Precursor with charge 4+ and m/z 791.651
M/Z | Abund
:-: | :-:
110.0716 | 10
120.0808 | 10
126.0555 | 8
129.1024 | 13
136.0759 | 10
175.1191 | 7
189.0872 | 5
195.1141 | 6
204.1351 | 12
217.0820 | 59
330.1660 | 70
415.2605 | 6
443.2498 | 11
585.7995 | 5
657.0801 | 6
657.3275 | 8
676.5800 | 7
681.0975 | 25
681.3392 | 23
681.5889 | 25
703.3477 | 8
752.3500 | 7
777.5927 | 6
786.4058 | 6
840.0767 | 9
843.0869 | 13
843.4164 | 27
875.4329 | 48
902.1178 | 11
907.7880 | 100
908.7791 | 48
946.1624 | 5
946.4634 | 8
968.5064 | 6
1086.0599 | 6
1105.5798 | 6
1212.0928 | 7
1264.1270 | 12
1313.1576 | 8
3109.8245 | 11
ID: SELLPPPQMEESELHEVLHHTLANIDGK - 0.90
Modifications: none | Elemental formula: C138H219N37O46S | Bond coverage: 10 of 27 | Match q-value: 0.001 | Taxon: Mus musculus
Assignments:
| m/z | ion |
|---|---|
| 907.7880 | y24^3 |
| 330.1660 | b3 |
| 217.0820 | b2 |
| 875.4329 | y23^3 |
| 843.4164 | y22^3 13C |
| 681.3392 | y18^3 |
| 129.1024 | y1-18 |
| 843.0869 | y22^3 |
| 204.1351 | y2 |
| 1264.1270 | y22^2 |
| 443.2498 | b4 |
| 110.0716 | immonium H |
| 195.1141 | int(PP) |
| 1086.0599 | y19^2 |
| 968.5064 | y9 |
| 1105.5798 | y10 |
| 189.0872 | a2 |

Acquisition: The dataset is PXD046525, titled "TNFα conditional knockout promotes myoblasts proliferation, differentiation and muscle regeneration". Taxonomy: Mus musculus. Conditions of this sample: material: primary myoblasts; genotype: floxed control (Tnf flox); time: 2 days differentiation; extract: nuclear protein fraction. Digestion was done with trypsin. Acquisition details: instrument Orbitrap Exploris 480, fragmentation HCD.